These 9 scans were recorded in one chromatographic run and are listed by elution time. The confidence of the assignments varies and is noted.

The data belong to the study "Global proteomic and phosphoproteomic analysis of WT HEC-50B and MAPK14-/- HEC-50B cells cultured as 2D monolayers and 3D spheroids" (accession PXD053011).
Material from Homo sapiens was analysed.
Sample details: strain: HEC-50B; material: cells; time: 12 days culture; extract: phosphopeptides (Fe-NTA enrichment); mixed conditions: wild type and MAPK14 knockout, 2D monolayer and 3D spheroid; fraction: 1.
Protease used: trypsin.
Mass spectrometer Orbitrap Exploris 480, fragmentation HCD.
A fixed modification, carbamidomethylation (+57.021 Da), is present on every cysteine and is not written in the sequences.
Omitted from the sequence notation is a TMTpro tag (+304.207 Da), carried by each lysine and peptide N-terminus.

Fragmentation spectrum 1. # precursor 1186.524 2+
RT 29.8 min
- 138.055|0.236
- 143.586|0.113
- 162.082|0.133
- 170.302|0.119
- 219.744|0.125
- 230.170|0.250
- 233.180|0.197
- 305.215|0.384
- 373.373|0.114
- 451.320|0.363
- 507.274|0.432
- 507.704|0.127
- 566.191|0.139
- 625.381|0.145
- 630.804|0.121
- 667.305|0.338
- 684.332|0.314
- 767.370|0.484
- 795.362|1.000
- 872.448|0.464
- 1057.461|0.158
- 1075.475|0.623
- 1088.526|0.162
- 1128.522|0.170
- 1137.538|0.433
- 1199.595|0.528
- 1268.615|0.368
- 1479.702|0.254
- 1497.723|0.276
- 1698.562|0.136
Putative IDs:
* SDCQPNS[Phospho]PTESCSSK [0.99]
Fragment assignments: y_1 = 451.320; y_3 = 625.381; y_5 = 872.448; y_8 = 1199.595; b_2 = 507.274; b_3 = 667.305; b_4 = 795.362; y_9-H3PO4 = 1268.615; y_11-H3PO4 = 1479.702; b_7-H3PO4 = 1075.475; a_4 = 767.370; precursor-H3PO4(2+) = 1137.538; tag ion = 305.215

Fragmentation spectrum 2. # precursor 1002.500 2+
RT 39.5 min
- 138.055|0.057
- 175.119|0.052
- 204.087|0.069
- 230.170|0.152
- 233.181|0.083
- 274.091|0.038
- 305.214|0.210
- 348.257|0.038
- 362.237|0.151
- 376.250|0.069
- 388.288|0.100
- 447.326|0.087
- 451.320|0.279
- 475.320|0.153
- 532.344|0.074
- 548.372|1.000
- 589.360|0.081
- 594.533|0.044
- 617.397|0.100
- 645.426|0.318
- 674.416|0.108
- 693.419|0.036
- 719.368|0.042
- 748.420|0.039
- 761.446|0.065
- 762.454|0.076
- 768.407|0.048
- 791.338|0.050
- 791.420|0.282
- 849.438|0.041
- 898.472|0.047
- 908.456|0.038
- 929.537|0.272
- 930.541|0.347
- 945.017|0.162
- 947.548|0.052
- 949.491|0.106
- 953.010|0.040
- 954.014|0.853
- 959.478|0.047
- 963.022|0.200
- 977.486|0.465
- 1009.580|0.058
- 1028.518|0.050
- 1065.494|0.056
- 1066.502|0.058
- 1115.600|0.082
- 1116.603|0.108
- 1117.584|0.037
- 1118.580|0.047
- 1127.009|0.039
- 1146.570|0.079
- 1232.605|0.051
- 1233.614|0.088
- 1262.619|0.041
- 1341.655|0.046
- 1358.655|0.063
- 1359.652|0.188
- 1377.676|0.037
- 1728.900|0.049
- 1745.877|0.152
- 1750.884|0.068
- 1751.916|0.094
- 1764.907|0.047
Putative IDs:
* GLGGSDGEPASGS[Phospho]PK [0.99]
Fragment assignments: y_1 = 451.320; y_2 = 548.372; b_1 = 362.237; b_2 = 475.320; b_3 = 532.344; b_4 = 589.360; b_6 = 791.420; b_8 = 977.486; b_11 = 1232.605; y_3-H3PO4 = 617.397; y_4-H3PO4 = 674.416; y_5-H3PO4 = 761.446; y_7-H3PO4 = 929.537; y_9-H3PO4 = 1115.600; b_8-H2O = 959.478; b_13-H3PO4 = 1358.655; a_2 = 447.326; a_8 = 949.491; tag ion = 305.214; y_9-H3PO4+i = 1116.603

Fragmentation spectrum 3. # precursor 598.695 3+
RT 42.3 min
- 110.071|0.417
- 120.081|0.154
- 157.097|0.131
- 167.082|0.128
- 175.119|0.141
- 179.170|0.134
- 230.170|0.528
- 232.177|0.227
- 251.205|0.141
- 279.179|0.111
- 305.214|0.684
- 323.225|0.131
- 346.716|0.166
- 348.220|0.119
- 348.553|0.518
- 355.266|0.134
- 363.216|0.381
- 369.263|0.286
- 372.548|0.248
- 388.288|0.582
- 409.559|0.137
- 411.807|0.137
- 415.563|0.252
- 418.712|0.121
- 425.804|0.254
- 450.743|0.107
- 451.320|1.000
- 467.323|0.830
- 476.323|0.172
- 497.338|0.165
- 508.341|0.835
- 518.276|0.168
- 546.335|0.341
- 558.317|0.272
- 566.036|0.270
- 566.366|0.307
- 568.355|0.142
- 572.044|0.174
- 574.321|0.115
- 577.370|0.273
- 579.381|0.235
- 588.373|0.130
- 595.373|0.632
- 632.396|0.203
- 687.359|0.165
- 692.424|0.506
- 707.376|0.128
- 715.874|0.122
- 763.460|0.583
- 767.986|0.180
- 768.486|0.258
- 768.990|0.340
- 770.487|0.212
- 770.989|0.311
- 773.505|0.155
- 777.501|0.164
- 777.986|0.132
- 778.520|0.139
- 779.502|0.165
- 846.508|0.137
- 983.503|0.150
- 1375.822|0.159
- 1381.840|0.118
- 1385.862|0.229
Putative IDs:
* KLT[Phospho]PSAGK [0.99]
Fragment assignments: y_1 = 451.320; y_2 = 508.341; y_3 = 579.381; y_5 = 763.460; b_1(2+) = 369.263; b_2(2+) = 425.804; y_6-H3PO4 = 846.508; b_3-H3PO4(2+) = 467.323; precursor-H3PO4(3+) = 566.036; tag ion = 305.214; precursor-H3PO4(3+)+i = 566.366

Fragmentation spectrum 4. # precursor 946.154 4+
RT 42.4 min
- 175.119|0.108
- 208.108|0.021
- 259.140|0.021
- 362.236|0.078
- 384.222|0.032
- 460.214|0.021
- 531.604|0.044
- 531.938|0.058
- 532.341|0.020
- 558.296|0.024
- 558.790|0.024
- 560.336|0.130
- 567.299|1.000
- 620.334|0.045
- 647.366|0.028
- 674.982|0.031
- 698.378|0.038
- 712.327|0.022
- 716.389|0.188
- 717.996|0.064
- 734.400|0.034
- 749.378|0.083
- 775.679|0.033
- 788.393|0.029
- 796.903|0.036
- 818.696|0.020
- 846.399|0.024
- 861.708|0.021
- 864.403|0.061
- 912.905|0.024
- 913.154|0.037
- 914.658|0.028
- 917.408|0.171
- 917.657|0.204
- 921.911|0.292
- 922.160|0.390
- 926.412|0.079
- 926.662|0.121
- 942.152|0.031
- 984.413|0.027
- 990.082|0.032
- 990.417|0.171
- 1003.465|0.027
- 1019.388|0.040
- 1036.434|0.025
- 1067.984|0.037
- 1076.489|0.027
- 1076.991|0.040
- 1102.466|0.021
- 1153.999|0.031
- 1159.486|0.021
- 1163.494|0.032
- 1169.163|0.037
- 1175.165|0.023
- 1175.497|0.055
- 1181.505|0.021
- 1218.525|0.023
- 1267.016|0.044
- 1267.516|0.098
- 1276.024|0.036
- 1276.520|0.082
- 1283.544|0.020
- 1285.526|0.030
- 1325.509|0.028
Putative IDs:
* GPTSS[Phospho]PCEEEGDEGEEDRTSDLRDEASSVTR [0.80]
Fragment assignments: y_1 = 175.119; y_6 = 620.334; y_7 = 749.378; y_8 = 864.403; y_10(2+) = 567.299; y_14(2+) = 796.903; y_14(3+) = 531.604; y_18(3+) = 674.982; y_19(2+) = 1076.489; y_19(3+) = 717.996; y_26(3+) = 990.082; b_1 = 362.236; b_3 = 560.336; b_4 = 647.366; y_2-NH3 = 259.140; y_8-H2O = 846.399; y_10-H2O(2+) = 558.296; y_10-NH3(2+) = 558.790; y_14-NH3(2+) = 788.393; y_19-NH3(2+) = 1067.984; y_21-NH3(2+) = 1153.999; b_5-H3PO4 = 716.389; b_21-H3PO4(2+) = 1276.024; a_3 = 532.341; int. DRTS = 460.214; y_14(3+)+i = 531.938; y_19(2+)+i = 1076.991; b_21-H3PO4(2+)+i = 1276.520

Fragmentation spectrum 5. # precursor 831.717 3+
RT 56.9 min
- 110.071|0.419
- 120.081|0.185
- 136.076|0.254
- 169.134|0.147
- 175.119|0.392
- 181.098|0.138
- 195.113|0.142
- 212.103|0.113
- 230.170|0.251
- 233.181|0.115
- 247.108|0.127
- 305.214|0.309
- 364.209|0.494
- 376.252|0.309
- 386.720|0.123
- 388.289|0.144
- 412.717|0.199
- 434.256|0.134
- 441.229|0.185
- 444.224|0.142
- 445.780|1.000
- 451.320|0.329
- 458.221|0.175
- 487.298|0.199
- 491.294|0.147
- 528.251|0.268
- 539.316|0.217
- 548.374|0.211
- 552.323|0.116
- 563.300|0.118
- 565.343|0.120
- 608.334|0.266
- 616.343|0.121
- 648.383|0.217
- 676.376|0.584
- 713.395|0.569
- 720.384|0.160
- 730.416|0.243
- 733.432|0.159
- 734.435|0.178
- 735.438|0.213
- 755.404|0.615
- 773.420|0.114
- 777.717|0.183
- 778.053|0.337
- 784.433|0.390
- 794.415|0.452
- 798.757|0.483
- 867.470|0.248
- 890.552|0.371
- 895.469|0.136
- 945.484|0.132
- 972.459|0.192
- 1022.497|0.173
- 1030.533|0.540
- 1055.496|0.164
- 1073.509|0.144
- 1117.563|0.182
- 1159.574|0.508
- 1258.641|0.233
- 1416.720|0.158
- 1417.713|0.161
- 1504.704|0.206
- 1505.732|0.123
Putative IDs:
* AYS[Phospho]FCGTVEYM[Oxidation]APEVVNR [0.85]
Fragment assignments: y_1 = 175.119; y_4 = 487.298; y_5 = 616.343; y_6 = 713.395; y_7 = 784.433; b_1 = 376.252; b_2 = 539.316; y_8-CH4SO = 867.470; y_9-CH4SO = 1030.533; y_10-CH4SO = 1159.574; y_11-CH4SO = 1258.641; y_13-CH4SO = 1416.720; b_3-H3PO4 = 608.334; b_4-H3PO4 = 755.404; b_6-H3PO4 = 972.459; b_7-H3PO4 = 1073.509; F immonium = 120.081; Y immonium = 136.076; tag ion = 305.214; y_13-CH4SO+i = 1417.713

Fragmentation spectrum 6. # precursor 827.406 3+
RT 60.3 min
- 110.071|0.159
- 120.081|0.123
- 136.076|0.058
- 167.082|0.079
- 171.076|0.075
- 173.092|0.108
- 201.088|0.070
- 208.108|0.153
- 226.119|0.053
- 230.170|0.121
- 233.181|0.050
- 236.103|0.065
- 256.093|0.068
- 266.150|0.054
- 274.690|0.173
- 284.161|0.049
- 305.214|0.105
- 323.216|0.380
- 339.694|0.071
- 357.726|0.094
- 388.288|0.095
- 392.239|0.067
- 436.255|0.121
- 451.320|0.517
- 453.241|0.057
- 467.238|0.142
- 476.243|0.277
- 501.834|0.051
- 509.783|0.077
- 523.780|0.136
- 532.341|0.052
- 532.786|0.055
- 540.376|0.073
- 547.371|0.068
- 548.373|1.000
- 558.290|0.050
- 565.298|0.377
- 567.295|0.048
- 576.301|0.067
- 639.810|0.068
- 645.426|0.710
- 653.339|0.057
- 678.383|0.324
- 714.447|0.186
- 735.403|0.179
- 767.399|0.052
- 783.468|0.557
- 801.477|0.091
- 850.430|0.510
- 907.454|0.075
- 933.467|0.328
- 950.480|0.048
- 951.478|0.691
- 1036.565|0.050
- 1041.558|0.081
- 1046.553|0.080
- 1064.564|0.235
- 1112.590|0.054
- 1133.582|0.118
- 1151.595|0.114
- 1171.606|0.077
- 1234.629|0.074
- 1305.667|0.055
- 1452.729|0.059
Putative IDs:
* MEIGDTLSTAEESS[Phospho]PPK [0.98]
Fragment assignments: y_1 = 451.320; y_2 = 548.373; y_2(2+) = 274.690; y_3 = 645.426; y_3(2+) = 323.216; b_1 = 436.255; b_2 = 565.298; b_3 = 678.383; b_4 = 735.403; b_5 = 850.430; b_6 = 951.478; b_7 = 1064.564; b_8 = 1151.595; b_11 = 1452.729; y_4-H3PO4 = 714.447; y_4-H3PO4(2+) = 357.726; y_5-H3PO4 = 801.477; b_6-H2O = 933.467; b_7-H2O = 1046.553; b_8-H2O = 1133.582; b_9-H2O = 1234.629; b_10-H2O = 1305.667; a_7 = 1036.565; int. TA = 173.092; int. AE = 201.088; tag ion = 305.214

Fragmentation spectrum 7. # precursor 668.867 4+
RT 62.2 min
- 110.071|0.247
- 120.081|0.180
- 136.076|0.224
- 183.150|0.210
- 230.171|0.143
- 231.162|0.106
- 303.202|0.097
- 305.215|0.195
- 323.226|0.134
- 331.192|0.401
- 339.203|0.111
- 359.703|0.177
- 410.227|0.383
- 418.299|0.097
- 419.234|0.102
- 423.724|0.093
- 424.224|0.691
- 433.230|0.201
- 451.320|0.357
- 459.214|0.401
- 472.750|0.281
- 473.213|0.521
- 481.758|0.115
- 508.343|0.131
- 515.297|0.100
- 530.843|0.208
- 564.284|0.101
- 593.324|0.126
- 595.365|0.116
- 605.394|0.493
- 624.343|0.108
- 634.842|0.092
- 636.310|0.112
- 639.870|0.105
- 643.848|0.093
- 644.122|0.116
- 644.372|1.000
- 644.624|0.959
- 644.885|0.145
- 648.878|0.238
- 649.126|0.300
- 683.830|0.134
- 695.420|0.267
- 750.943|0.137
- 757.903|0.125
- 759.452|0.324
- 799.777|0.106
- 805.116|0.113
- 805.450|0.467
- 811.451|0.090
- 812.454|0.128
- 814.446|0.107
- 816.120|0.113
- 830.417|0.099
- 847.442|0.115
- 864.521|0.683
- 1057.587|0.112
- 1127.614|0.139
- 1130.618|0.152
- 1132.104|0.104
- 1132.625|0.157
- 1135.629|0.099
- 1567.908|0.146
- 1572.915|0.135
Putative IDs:
* RMS[Phospho]GEPIQTVESIRVPGK [0.99]
Fragment assignments: y_1 = 451.320; y_2 = 508.343; y_3 = 605.394; y_3(2+) = 303.202; y_7(2+) = 530.843; y_8(2+) = 595.365; y_10(2+) = 695.420; y_11(2+) = 759.452; y_13(2+) = 864.521; b_1(2+) = 231.162; b_5(2+) = 473.213; y_11-NH3(2+) = 750.943; b_3-H3PO4(2+) = 331.192; b_4-H3PO4(2+) = 359.703; b_5-H3PO4 = 847.442; b_5-H3PO4(2+) = 424.224; b_6-H3PO4(2+) = 472.750; b_7-H3PO4 = 1057.587; b_8-H3PO4(2+) = 593.324; b_9-H3PO4(2+) = 643.848; b_9-H2O(2+) = 683.830; b_11-H3PO4(2+) = 757.903; precursor-H3PO4(4+) = 644.372; int. PIQ = 339.203; tag ion = 305.215; precursor-H3PO4(4+)+i = 644.624

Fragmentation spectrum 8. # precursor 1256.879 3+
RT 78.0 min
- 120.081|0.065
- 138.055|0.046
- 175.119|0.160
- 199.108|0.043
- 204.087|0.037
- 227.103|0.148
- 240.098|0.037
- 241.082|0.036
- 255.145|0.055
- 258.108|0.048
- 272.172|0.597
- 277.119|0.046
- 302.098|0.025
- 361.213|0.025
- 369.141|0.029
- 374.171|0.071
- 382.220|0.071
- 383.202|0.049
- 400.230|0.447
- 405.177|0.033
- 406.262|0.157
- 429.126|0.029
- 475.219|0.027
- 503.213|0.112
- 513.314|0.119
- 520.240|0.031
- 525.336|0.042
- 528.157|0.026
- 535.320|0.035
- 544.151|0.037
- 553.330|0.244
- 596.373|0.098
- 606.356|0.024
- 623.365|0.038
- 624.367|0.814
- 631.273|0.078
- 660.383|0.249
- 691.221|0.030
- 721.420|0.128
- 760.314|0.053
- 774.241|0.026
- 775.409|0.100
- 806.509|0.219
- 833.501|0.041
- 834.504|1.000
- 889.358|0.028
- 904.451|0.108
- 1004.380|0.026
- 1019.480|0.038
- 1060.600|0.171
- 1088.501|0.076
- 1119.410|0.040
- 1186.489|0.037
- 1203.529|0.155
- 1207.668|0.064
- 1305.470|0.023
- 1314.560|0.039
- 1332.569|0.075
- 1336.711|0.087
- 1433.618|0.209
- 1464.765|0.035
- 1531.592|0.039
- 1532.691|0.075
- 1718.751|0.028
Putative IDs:
* TFAPLPEFEQEEDDGEVTEDS[Phospho]DEDFIQPR [0.99]
Fragment assignments: y_1 = 175.119; y_2 = 272.172; y_3 = 400.230; y_4 = 513.314; y_5 = 660.383; y_6 = 775.409; y_7 = 904.451; y_8 = 1019.480; y_12 = 1531.592; b_1 = 406.262; b_2 = 553.330; b_3 = 624.367; b_4 = 721.420; b_5 = 834.504; b_7 = 1060.600; b_8 = 1207.668; b_9 = 1336.711; b_10 = 1464.765; y_2-NH3 = 255.145; y_3-H2O = 382.220; y_3-NH3 = 383.202; y_9-H3PO4 = 1088.501; y_10-H3PO4 = 1203.529; y_11-H3PO4 = 1332.569; y_12-H3PO4 = 1433.618; y_13-H3PO4 = 1532.691; y_15-H3PO4 = 1718.751; b_2-H2O = 535.320; b_3-H2O = 606.356; a_2 = 525.336; a_3 = 596.373; a_5 = 806.509; int. PE-CO = 199.108; int. PE = 227.103; int. EQ-H2O = 240.098; int. EQ = 258.108; int. EF = 277.119; int. DGE = 302.098; int. PEF = 374.171; int. FEQ = 405.177; int. PEFE = 503.213; int. PEFEQ = 631.273; int. PEFEQE = 760.314; F immonium = 120.081

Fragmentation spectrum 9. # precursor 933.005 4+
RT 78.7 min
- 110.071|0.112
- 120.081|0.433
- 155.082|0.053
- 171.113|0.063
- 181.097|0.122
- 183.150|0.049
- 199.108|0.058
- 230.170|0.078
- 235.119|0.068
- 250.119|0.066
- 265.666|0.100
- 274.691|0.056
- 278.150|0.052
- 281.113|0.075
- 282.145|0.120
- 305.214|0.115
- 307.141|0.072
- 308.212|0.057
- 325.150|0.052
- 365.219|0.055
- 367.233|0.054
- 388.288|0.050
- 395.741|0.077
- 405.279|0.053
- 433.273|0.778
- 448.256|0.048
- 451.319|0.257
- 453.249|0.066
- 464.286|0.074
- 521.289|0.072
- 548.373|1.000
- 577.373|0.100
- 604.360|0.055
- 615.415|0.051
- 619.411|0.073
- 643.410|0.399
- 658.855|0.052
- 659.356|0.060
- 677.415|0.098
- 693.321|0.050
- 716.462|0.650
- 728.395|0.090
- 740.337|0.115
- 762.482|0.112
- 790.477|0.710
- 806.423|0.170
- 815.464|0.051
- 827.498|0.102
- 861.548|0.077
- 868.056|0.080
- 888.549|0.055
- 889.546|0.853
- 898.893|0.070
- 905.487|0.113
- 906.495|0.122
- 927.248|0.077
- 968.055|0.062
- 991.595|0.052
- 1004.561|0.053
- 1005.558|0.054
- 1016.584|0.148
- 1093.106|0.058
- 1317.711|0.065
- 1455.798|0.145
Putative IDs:
* QPLFVPTTSGPST[Phospho]PPGLVLPHTEFQPAPK [0.25]
* QPLFVPTTS[Phospho]GPSTPPGLVLPHTEFQPAPK [0.20]
* QPLFVPT[Phospho]TSGPSTPPGLVLPHTEFQPAPK [0.15]
* QPLFVPTT[Phospho]SGPSTPPGLVLPHTEFQPAPK [0.15]
The site of the modification is ambiguous.
Fragment assignments (first sequence): y_1 = 451.319; y_2 = 548.373; y_2(2+) = 274.691; y_3 = 619.411; y_4 = 716.462; y_6 = 991.595; y_10 = 1455.798; y_10(2+) = 728.395; y_15(2+) = 968.055; y_16(2+) = 1016.584; b_1 = 433.273; b_3 = 643.410; b_4 = 790.477; b_5 = 889.546; y_5-NH3 = 827.498; a_1 = 405.279; a_3 = 615.415; a_4 = 762.482; a_5 = 861.548; int. GP = 155.082; int. GL = 171.113; int. PT-H2O = 181.097; int. PT = 199.108; int. PH = 235.119; int. PPGL = 365.219; int. PGLV = 367.233; int. PPGLV = 464.286; int. PPGLVL = 577.373; int. PHTEFQ = 740.337; H immonium = 110.071; F immonium = 120.081; tag ion = 305.214